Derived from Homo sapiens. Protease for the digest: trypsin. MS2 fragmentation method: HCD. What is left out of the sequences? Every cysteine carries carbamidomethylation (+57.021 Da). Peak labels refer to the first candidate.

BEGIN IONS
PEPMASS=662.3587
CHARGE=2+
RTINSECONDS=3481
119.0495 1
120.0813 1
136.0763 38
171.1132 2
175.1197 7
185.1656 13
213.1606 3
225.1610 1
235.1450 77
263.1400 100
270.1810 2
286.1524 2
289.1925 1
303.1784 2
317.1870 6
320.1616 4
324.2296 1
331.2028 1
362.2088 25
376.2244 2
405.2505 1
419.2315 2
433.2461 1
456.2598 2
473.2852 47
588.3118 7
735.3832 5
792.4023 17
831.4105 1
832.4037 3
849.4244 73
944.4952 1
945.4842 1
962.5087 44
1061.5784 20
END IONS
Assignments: [(120.0813, "F immonium"), (136.0763, "Y immonium"), (171.1132, "IG internal"), (175.1197, "y1"), (185.1656, "VI-CO internal"), (213.1606, "VI internal"), (235.1450, "a2"), (263.1400, "b2"), (270.1810, "VIG internal"), (286.1524, "y2-NH3"), (303.1784, "y2"), (362.2088, "b3"), (376.2244, "YVI internal"), (433.2461, "YVIG internal"), (456.2598, "y4-NH3"), (473.2852, "y4"), (588.3118, "y5"), (735.3832, "y6"), (792.4023, "y7"), (831.4105, "y8-H2O"), (832.4037, "y8-NH3"), (849.4244, "y8"), (944.4952, "y9-H2O"), (945.4842, "y9-NH3"), (962.5087, "y9"), (1061.5784, "y10")]
Call: VYVIGGFDGLQR [high, 99%]
Mods: none | Formula: C61H94N16O17 | Calculated mass: 1322.6983 Da | Error: +3.4 ppm | Backbone bonds with an ion: 9 of 11 | Precursor neutral mass: 1322.703 Da